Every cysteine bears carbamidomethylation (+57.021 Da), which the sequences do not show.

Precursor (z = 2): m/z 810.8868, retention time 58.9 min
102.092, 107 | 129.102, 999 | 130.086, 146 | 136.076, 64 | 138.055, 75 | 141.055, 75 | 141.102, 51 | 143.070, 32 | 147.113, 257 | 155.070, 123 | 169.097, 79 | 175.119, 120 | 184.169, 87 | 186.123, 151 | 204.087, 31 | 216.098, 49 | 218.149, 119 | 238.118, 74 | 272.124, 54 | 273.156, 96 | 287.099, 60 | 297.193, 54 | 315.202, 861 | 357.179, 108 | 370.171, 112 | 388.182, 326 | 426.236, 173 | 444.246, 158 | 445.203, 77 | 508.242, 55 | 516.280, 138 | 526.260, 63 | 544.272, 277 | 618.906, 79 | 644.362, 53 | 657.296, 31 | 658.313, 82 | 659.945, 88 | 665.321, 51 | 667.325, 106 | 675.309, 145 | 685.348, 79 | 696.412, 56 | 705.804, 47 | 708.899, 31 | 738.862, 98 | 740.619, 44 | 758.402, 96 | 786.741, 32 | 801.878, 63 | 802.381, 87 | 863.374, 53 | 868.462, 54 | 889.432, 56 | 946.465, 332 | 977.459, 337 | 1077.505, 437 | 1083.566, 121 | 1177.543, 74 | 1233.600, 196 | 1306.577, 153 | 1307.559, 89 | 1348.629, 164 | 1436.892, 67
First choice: SGKDGVMGMNSIEPAK
Probability: 99%
Formula: C66H113N19O24S2
Theoretical neutral mass: 1619.7647 Da
Precursor mass error: -3.5 ppm
Share of listed intensity explained: 71%
From protein: Solute carrier family 2, facilitated glucose transporter member 14 (SLC2A14, Q8TDB8)
Organism: Homo sapiens
Observed mass: 1619.759 Da
Fragment annotation: y1 = 147.113, y2 = 218.149, y3 = 315.202, y4 = 444.246, y6 = 644.362, y7 = 758.402, y9 = 946.465, y10 = 1077.505, y12 = 1233.600, y13 = 1348.629, y14++ = 738.862, b3 = 273.156, b4 = 388.182, b5 = 445.203, b6 = 544.272, b7 = 675.309, b9 = 863.374, b12 = 1177.543, b13 = 1306.577, y1-H2O = 129.102, y1-NH3 = 130.086, y3-H2O = 297.193, y4-H2O = 426.236, b4-H2O = 370.171, b6-H2O = 526.260, b7-H2O = 657.296, a6 = 516.280, p-H2O++ = 801.878, p-NH3++ = 802.381, internal PA-CO = 141.102, internal PA = 169.097, internal GK = 186.123, internal DGV = 272.124

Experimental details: Organism: Homo sapiens. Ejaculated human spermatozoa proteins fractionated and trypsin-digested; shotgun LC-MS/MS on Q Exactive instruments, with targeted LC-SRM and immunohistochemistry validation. Conditions of this sample: material: ejaculated spermatozoa. Proteins were subjected to digestion with trypsin. The experiment used HCD for fragmentation.